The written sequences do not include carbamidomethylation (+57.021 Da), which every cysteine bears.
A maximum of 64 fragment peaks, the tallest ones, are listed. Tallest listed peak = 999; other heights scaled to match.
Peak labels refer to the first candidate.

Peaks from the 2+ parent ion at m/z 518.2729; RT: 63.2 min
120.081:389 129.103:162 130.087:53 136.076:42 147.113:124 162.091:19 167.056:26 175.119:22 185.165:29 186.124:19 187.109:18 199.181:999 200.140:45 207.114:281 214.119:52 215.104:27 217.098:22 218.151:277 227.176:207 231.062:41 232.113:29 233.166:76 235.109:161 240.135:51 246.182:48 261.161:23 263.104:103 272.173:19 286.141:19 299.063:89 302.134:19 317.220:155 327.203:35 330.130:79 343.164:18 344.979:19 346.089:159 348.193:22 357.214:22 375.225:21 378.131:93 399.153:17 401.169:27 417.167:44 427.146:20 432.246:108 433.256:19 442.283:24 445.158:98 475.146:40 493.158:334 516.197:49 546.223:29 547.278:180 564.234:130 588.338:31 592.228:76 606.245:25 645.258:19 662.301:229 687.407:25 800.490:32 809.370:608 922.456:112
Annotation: 199.181 a2, 809.370 y7, 120.081 immonium F, 493.158 int FDDD, 218.151 y2, 662.301 y6, 227.176 b2, 547.278 y5, 129.103 y1-H2O, 235.109 int FD-CO, 346.089 int DDD, 317.220 y3, 147.113 y1, 922.456 y8, 432.246 y4, 263.104 int FD, 445.158 int DDDV, 378.131 int FDD, 330.130 int DDV, 233.166 int LF-CO, 130.087 y1-NH3, 200.140 y2-H2O, 231.062 int DD, 401.169 int DDVA, 215.104 int DV, 261.161 int LF, 286.141 int DVA, 187.109 int DV-CO
Rank 1: LLFDDDVAK
Chance of being right: 99%
PTMs: none; Backbone bonds with an ion: 8 of 8; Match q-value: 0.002; Neutral mass: 1034.531 Da; Cleavage: one end was not made by the enzyme; Order not shown by the fragments: none

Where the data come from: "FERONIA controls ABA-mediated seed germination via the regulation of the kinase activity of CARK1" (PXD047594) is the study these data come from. The sample analysed here came from Arabidopsis thaliana. Conditions of this sample: material: immunoprecipitated protein; extract: immunoprecipitation, tryptic digest. Peptides were produced with trypsin as the protease. The instrument was Q Exactive HF, and the fragmentation method was HCD.